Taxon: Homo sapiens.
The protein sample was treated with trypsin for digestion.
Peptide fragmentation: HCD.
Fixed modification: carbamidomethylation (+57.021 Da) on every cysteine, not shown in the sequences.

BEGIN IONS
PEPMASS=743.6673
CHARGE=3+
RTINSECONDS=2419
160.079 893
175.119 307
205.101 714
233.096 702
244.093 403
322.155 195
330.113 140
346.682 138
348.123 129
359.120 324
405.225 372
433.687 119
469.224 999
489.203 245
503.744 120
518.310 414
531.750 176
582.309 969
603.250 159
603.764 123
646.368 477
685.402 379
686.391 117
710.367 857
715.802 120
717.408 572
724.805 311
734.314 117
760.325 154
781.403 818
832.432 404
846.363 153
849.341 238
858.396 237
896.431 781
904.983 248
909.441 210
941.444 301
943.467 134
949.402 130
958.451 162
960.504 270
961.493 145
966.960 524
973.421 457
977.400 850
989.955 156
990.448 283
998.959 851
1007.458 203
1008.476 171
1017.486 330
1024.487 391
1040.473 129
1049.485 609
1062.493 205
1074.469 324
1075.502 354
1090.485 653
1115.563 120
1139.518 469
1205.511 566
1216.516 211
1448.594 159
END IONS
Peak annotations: y1 +R 175.12, y2 +M[Oxidation] 322.16, y3 +F 469.22, y4 +I 582.31, y5 +Q 710.37, y6 +A 781.40, y7 +D 896.43, y8 +Q 1024.49, y9 +D 1139.52, y15^2 941.44, y16^2 +D 998.96, y17^2 +T 1049.49, b2 +MT 233.10, b3 +D 348.12, b6 +TER 734.31, b7 +D 849.34, b8 +Q 977.40, b8^2 489.20, b9 +I 1090.49, b10 +D 1205.51, b12 +QD 1448.59, b12^2 724.81, b13^2 +A 760.33, y3-CH4SO 405.23, y4-CH4SO 518.31, y5-CH4SO 646.37, y6-CH4SO 717.41, y7-CH4SO 832.43, y8-NH3 1007.46, y8-H2O^2 503.74, y15-CH4SO^2 909.44, y16-CH4SO^2 966.96, y16-H2O^2 989.96, y16-NH3^2 990.45, y17-CH4SO^2 1017.49, y17-H2O^2 1040.47, b3-H2O 330.11, b12-H2O^2 715.80, a2 205.10, a8 949.40, a9 1062.49, DQ internal 244.09, DQD internal 359.12
Match: MTDTERDQIDQDAQIFM[Oxidation]R [0.99]
Modifications: oxidation on M17
Monoisotopic mass: 2227.9838 Da
Precursor error: -1.7 ppm
Intensity explained: 78%
Order not fixed by the main ion series: T4-R6